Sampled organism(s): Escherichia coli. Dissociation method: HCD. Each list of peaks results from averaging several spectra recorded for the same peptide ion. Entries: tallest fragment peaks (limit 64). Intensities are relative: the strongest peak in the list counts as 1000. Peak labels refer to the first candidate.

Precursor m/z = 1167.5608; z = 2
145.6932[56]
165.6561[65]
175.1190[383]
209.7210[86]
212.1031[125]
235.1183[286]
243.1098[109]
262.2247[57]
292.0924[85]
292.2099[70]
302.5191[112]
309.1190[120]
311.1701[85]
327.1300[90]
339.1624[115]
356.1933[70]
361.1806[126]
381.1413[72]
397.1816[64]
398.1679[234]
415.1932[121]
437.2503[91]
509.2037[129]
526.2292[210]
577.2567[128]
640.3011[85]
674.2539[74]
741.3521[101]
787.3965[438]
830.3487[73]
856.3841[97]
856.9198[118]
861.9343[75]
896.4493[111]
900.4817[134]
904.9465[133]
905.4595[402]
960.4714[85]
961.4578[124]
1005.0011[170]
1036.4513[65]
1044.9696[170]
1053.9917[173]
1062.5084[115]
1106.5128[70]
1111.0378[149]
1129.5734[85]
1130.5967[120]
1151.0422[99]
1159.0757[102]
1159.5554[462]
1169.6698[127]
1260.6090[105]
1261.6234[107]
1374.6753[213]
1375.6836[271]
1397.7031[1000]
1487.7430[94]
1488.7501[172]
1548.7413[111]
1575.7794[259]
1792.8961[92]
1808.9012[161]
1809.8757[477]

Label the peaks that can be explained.
175.1190 [y1], 212.1031 [b2], 309.1190 [b3-H2O], 327.1300 [b3], 361.1806 [y3], 381.1413 [b4-NH3], 398.1679 [b4], 509.2037 [b5-NH3], 526.2292 [b5], 577.2567 [y5], 787.3965 [y7], 830.3487 [b8-NH3], 896.4493 [y16-NH3²⁺], 900.4817 [y8], 904.9465 [y16²⁺], 960.4714 [b9], 1129.5734 [y10], 1159.0757 [prec-NH3²⁺], 1260.6090 [y11], 1261.6234 [y11 13C], 1374.6753 [y12], 1375.6836 [y12 13C], 1487.7430 [y13], 1808.9012 [y16]

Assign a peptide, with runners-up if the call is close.
NPDAQPHSINMTQLPISEADR (almost certain, 99%)

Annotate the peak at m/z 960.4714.
Ion: b9. m/z: 960.4714. Corresponds to the first 9 residues (NPDAQPHSI), charge 1+.

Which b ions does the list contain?
b2, b3, b4, b5 and b9.

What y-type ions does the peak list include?
y1, y3, y5, y7, y8, y10, y11, y12, y13 and y16.